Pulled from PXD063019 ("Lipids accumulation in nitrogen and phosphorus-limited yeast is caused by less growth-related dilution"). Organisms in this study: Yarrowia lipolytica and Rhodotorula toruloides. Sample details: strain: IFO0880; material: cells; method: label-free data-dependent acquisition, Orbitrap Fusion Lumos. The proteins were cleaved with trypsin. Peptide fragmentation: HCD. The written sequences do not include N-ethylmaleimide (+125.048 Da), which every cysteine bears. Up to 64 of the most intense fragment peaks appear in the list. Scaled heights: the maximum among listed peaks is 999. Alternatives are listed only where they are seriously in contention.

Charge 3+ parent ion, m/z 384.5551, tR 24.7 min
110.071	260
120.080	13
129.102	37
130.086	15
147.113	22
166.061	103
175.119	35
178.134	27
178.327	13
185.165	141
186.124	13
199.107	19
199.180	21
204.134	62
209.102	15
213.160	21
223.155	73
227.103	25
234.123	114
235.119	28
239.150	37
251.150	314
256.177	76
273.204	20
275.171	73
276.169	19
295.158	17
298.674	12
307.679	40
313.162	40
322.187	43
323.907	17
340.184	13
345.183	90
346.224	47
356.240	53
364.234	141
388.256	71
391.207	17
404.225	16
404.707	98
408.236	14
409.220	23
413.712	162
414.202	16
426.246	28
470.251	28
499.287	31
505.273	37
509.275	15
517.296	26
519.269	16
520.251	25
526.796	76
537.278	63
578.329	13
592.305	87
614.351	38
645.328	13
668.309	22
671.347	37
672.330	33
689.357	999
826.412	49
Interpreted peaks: 175.119: y1 +R, 276.169: y2 +T, 404.225: y3 +Q, 505.273: y4 +T, 592.305: y5 +S, 689.357: y6 +P, 345.183: y6++, 826.412: y7 +H, 413.712: y7++, 470.251: y8++ +L, 526.796: y9++ +L, 213.160: b2 +VL, 671.347: y6-H2O, 672.330: y6-NH3, 404.707: y7-H2O++, 185.165: a2, 223.155: LH-CO internal, 235.119: HP internal, 251.150: LH internal, 364.234: LLH internal, 110.071: immonium H
Possible peptides:
1. VLLHPSTQTR, probability 0.99
PTMs: none
Calculated monoisotopic mass: 1150.6459 Da
Share of listed intensity explained: 66%
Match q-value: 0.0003
Precursor neutral mass: 1150.643 Da